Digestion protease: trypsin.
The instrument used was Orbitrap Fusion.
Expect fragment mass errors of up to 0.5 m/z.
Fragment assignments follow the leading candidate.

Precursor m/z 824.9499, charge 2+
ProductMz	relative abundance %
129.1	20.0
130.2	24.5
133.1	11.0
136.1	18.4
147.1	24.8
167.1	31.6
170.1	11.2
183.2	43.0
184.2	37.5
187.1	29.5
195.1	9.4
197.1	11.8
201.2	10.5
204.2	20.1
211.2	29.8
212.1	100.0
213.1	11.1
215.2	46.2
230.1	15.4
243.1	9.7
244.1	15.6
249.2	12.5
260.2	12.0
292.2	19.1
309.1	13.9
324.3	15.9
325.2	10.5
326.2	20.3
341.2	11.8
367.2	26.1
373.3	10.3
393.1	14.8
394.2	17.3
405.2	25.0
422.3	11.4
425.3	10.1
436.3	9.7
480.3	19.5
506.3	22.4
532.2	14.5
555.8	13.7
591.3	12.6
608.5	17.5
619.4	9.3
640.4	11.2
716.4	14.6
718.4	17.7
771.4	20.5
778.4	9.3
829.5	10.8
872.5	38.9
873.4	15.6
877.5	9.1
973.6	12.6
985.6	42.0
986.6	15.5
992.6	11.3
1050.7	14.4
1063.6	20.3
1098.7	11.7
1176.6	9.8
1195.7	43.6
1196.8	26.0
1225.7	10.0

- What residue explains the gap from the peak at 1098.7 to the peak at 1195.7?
  For a gap of 97.0, the match is proline (P), with residue mass 97.1.

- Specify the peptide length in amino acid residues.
  It has 14 residues.

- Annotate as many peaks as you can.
  147.1 (y1), 204.2 (y2), 367.2 (y3), 480.3 (y4), 608.5 (y5), 771.4 (y6), 872.5 (y7), 985.6 (y8), 1098.7 (y9), 1195.7 (y10), 243.1 (b2), 129.1 (y1-H2O), 130.2 (y1-NH3), 187.1 (y2-NH3), 591.3 (y5-NH3), 436.3 (b4-H2O), 215.2 (a2), 136.1 (imm(Y)), 873.4 (y7 isotope), 986.6 (y8 isotope), 1196.8 (y10 isotope)

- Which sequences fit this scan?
  ELPNPLLTYQLYGK [confident]

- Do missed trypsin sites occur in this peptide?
  Zero missed sites.